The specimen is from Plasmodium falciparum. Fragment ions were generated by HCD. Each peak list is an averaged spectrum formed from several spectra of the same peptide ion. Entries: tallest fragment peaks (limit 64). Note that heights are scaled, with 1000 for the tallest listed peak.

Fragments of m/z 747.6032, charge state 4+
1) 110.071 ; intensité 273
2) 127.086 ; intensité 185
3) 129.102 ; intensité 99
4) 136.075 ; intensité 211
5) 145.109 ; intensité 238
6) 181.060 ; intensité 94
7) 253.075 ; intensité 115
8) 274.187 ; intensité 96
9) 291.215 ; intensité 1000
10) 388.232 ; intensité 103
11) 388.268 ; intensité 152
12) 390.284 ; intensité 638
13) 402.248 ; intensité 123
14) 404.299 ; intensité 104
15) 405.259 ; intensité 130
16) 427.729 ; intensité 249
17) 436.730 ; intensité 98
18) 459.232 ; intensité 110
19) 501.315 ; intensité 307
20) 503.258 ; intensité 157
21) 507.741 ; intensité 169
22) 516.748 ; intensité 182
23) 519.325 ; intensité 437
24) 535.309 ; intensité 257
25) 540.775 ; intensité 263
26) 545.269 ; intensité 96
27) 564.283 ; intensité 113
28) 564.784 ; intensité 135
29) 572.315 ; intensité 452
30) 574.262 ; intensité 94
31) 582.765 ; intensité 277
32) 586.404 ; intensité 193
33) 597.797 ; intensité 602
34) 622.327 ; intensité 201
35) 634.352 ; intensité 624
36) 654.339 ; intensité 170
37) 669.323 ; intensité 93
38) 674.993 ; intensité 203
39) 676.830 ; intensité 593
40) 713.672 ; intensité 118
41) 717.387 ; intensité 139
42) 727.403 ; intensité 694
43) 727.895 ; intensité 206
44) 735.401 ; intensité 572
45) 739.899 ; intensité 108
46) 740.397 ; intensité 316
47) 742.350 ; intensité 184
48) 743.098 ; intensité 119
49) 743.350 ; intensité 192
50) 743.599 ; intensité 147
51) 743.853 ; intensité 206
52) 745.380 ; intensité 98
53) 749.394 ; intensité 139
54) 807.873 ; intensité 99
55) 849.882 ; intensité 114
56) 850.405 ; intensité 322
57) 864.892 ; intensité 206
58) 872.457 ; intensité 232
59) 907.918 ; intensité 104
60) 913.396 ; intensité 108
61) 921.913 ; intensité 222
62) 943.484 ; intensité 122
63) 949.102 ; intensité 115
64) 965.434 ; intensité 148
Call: [+144.1021]-QEGLYDDK[+144.1021]DMMNNIC[+57.0215]HTDEVK[+144.1021], probability 99%
Modifications: an iTRAQ 4-plex tag on the N-terminus, an iTRAQ 4-plex tag on K8, carbamidomethylation on C15 and an iTRAQ 4-plex tag on K21 | Calculated mass: 2986.3836 Da | Order taken from the database: Q1-G3, Y5-D6, K8-D9, H16-T17
Ion assignments: {"291.215": "y1", "390.284": "y2", "519.325": "y3", "634.352": "y4", "872.457": "y6", "436.730": "y6 2+", "516.748": "y7 2+", "674.993": "y14 3+", "459.232": "b3", "572.315": "b4", "850.405": "b6", "965.434": "b7", "676.830": "b9 2+", "742.350": "b10 2+", "807.873": "b11 2+", "864.892": "b12 2+", "921.913": "b13 2+", "274.187": "y1-NH3", "501.315": "y3-H2O", "427.729": "y6-H2O 2+", "507.741": "y7-H2O 2+", "564.283": "y8-H2O 2+", "743.853": "y11-H2O 2+", "913.396": "b13-NH3 2+", "743.098": "p-H2O 4+", "743.350": "p-NH3 4+", "388.232": "DK[+144.1021] internal", "503.258": "DDK[+144.1021] internal", "110.071": "immonium H", "136.075": "immonium Y", "145.109": "intact tag", "564.784": "y8-H2O 2+ M+1", "743.599": "p-NH3 4+ M+1"}